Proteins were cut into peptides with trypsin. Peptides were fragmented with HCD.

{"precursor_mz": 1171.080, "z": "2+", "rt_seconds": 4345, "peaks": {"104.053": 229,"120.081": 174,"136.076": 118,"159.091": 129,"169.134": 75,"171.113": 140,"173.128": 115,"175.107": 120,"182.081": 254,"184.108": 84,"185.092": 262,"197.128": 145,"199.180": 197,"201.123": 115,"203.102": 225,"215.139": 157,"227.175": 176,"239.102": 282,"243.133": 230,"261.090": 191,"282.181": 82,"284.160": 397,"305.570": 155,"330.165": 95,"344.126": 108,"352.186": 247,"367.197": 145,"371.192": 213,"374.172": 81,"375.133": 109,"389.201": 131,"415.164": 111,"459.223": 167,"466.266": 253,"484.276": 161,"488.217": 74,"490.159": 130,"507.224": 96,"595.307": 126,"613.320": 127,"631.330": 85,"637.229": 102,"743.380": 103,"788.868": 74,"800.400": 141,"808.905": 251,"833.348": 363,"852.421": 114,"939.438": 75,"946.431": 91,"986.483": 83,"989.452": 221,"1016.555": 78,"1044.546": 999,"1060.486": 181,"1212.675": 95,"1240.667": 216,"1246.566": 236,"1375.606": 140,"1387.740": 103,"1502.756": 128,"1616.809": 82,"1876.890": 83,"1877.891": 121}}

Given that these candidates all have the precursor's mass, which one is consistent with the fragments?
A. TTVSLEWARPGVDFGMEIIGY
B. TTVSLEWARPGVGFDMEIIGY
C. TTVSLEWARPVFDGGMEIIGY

Candidate C. b and y ions matched in the spectrum: 10 for A, 10 for B and 13 for C.

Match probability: 0.99
Interpreted peaks: y_1 = 182.081, y_2 = 239.102, y_3 = 352.186, b_2 = 203.102, b_4 = 389.201, b_6 = 631.330, b_9 = 1044.546, b_11 = 1240.667, b_12 = 1387.740, b_13 = 1502.756, b_15 = 1616.809, b_15 2+ = 808.905, b_17 = 1876.890, b_2-H2O = 185.092, b_3-H2O = 284.160, b_4-H2O = 371.192, b_5-H2O = 484.276, b_6-H2O = 613.320, b_15-NH3 2+ = 800.400, b_18-H2O 2+ = 986.483, a_2 = 175.107, a_9 = 1016.555, a_11 = 1212.675, internal PV-CO = 169.134, internal IG = 171.113, internal TV-CO = 173.128, internal PV = 197.128, internal II-CO = 199.180, internal TV = 201.123, internal LE-CO = 215.139, internal II = 227.175, internal LE = 243.133, internal ME = 261.090, internal SLE = 330.165, internal MEI = 374.172, internal GGME = 375.133, internal PVFD = 459.223, imm(M) = 104.053, imm(F) = 120.081, imm(Y) = 136.076, imm(W) = 159.091, b_17 13C = 1877.891